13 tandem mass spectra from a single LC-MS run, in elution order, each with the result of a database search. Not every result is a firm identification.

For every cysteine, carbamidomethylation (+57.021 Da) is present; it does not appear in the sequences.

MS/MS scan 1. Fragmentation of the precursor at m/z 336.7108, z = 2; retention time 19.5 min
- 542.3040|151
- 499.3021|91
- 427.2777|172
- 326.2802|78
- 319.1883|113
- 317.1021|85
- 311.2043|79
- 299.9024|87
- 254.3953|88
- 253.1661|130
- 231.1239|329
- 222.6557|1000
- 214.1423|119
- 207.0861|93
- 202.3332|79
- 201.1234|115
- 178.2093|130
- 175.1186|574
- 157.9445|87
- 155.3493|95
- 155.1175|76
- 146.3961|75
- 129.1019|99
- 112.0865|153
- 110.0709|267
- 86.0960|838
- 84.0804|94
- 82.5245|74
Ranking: unassigned

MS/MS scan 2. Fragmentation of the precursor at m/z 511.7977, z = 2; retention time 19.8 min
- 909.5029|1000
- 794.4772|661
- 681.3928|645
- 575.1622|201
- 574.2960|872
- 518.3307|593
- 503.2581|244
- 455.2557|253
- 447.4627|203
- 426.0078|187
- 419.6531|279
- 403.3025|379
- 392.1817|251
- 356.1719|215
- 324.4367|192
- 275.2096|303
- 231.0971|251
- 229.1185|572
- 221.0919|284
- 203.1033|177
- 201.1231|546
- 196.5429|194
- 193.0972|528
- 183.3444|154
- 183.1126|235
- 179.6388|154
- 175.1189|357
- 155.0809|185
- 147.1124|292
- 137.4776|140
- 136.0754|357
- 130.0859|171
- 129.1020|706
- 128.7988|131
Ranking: none found

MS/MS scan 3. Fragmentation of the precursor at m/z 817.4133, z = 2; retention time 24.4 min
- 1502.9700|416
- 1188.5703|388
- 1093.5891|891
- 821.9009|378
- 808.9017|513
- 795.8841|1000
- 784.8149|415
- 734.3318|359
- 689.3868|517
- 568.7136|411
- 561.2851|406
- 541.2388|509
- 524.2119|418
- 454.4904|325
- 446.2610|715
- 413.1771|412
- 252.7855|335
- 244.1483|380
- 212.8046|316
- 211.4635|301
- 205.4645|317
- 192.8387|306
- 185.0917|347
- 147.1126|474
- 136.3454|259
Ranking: none found

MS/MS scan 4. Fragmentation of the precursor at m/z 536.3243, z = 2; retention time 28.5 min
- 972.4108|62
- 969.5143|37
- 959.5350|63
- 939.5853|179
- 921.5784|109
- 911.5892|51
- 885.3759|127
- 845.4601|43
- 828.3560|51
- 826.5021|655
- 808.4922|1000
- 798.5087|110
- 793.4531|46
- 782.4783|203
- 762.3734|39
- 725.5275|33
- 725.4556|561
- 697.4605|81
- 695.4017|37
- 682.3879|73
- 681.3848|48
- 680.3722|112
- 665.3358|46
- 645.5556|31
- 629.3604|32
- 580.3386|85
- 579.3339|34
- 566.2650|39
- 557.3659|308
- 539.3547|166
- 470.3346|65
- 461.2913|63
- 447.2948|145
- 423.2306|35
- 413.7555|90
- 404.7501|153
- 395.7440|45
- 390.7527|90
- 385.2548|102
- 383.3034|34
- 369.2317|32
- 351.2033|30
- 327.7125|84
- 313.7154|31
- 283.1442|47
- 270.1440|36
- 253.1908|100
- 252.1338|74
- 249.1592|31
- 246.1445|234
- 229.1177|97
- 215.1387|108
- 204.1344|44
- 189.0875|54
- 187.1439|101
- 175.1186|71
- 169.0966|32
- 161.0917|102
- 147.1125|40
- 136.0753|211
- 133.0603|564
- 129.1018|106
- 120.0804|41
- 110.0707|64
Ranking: none found

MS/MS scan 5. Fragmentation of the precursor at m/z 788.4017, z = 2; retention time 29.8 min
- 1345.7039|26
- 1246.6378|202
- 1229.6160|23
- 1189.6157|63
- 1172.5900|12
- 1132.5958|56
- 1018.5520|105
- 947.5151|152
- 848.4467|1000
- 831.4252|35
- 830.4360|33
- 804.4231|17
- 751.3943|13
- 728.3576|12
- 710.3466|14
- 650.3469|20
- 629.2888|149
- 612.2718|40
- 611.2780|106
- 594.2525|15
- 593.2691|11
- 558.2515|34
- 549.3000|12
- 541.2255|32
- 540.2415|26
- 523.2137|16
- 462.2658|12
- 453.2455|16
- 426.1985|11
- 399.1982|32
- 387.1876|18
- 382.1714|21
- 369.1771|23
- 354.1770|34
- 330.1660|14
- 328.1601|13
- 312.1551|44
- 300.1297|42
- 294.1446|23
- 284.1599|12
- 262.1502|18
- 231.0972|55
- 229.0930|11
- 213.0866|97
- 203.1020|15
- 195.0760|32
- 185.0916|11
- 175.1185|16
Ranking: unidentified

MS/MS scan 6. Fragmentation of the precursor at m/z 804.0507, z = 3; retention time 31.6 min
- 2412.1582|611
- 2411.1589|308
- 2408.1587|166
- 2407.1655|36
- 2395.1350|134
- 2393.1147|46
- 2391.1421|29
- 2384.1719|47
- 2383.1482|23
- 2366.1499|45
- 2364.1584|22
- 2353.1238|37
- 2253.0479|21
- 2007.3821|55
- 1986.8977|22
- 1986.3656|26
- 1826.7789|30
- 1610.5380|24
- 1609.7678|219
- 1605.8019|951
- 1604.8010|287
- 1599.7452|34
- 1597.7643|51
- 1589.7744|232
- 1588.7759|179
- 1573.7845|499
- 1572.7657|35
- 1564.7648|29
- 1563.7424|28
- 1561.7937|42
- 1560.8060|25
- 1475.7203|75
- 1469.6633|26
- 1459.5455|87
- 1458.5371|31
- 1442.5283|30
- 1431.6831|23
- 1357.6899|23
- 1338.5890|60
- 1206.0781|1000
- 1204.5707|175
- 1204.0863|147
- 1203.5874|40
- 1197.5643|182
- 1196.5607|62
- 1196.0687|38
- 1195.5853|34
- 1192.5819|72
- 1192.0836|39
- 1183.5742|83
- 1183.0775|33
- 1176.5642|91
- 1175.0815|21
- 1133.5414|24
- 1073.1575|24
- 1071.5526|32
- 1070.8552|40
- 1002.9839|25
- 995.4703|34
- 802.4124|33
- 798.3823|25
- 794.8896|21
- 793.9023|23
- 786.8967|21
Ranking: unassigned

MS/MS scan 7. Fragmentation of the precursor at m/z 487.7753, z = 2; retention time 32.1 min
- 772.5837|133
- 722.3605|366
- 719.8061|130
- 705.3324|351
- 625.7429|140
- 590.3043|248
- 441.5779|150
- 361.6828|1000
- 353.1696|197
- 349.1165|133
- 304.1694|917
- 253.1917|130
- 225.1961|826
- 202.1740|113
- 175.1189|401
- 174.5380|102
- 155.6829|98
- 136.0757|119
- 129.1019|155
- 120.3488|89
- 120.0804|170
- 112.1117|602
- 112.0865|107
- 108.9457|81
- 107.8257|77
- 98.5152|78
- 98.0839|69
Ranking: unknown

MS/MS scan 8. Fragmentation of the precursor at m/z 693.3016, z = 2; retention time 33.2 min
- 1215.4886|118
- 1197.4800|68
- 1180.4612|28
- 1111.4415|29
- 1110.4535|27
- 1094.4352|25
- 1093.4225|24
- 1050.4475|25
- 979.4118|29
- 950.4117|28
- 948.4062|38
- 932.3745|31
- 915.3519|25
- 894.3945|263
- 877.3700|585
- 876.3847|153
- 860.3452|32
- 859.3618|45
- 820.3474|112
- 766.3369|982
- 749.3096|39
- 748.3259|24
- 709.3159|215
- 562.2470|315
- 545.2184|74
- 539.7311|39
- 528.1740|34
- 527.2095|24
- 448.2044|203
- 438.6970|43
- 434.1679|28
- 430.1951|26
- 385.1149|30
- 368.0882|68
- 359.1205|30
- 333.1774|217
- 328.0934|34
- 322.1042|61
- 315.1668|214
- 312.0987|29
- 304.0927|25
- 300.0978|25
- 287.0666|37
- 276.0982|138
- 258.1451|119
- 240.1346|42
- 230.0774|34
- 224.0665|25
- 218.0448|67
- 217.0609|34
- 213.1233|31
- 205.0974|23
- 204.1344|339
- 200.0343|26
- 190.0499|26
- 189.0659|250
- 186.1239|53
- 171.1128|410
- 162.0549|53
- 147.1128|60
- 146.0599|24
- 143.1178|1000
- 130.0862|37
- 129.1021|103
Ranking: no peptide assigned

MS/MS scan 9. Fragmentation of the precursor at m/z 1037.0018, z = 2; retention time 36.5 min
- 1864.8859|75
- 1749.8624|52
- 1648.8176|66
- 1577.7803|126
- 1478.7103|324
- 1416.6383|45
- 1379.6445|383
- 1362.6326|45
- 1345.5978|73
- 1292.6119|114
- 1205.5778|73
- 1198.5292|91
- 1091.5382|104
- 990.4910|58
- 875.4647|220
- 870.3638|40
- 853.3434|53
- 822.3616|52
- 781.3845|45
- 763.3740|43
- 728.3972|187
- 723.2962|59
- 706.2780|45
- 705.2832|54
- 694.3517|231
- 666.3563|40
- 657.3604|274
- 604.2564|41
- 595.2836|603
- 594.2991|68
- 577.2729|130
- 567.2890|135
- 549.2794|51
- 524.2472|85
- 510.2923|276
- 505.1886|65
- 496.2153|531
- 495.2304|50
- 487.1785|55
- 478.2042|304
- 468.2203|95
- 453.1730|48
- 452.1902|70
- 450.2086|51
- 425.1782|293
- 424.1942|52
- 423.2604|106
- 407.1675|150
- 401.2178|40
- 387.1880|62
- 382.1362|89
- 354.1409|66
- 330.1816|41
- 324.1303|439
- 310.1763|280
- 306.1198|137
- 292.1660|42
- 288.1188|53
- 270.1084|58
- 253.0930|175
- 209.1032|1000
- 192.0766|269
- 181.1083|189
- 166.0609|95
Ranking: unidentified

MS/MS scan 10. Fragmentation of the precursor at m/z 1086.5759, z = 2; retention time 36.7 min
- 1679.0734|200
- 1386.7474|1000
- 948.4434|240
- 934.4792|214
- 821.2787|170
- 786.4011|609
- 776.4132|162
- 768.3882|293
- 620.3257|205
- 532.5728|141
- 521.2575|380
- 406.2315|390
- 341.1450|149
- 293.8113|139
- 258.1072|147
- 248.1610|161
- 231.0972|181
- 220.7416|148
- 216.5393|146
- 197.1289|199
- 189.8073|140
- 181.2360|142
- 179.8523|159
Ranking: unassigned

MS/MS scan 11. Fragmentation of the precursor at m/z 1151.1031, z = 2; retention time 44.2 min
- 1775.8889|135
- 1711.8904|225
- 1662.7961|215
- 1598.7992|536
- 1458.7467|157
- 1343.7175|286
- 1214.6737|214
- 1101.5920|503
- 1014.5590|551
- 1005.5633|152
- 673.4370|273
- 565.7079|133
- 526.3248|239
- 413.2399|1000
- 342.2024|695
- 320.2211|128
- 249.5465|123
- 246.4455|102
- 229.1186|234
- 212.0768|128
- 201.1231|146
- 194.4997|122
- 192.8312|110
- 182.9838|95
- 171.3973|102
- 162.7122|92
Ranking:
1) VELEINM[+15.9949]ERM[+15.9949]GSKIIELHK | 30%
Peak assignments: 201.1231 -> a2, 229.1186 -> b2, 342.2024 -> b3, 1662.7961 -> b14, 1775.8889 -> b15

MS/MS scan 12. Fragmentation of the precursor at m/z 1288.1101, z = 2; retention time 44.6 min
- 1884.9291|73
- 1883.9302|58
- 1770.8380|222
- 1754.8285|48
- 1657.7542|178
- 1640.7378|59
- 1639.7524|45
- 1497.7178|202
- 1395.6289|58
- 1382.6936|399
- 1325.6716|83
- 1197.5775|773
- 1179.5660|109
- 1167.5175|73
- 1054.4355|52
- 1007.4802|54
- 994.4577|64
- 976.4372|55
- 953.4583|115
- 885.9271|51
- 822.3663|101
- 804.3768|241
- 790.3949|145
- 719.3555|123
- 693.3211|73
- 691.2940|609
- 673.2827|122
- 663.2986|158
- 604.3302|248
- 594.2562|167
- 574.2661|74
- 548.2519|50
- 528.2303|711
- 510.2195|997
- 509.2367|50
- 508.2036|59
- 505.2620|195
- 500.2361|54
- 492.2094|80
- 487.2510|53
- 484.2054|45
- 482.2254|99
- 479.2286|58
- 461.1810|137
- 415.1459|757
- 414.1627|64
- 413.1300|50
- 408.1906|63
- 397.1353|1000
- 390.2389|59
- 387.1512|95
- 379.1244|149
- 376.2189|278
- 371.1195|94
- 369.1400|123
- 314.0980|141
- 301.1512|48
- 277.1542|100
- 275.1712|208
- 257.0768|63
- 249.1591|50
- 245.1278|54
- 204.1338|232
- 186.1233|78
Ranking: unassigned

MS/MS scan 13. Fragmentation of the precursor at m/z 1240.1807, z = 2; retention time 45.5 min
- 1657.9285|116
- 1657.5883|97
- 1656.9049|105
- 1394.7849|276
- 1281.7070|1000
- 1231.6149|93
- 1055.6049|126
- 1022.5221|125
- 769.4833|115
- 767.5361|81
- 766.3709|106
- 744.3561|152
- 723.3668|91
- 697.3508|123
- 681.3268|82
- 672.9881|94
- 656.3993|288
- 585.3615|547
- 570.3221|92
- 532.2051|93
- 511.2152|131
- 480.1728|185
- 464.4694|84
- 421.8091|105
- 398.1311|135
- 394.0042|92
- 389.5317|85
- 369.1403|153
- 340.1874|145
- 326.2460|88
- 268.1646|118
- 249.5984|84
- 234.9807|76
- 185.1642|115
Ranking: unknown

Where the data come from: The specimen is from Flavobacterium johnsoniae UW101. Experimental condition: strain: UW101; extract: SDS-PAGE gel bands, trypsin digest. Digest: trypsin. MS used: Orbitrap Fusion Lumos.